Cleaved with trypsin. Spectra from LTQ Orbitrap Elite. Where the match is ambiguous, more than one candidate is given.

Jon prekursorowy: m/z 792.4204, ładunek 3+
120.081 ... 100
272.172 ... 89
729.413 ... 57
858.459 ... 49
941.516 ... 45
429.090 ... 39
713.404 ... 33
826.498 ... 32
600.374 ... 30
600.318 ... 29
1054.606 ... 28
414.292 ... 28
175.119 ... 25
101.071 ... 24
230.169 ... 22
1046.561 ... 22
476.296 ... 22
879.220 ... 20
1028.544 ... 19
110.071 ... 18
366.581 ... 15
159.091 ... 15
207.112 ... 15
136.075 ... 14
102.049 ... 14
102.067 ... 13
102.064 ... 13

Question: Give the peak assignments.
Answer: 175.119 y1 +R, 272.172 y2 +P, 600.318 y5 +QAE, 713.404 y6 +L, 941.516 y8 +DL, 1054.606 y9 +L, 414.292 b2 +(tmt)-AL, 600.374 b3 +W, 729.413 b4 +E, 858.459 b5 +E, 1028.544 b7-H2O, 101.071 imm Q, 120.081 imm F, 159.091 imm W, 230.169 cleaved tag

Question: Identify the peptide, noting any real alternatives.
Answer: (tmt)-ALWEETSFQLDLLQAEPR
Confidence in the match: 99%
Close rivals: none close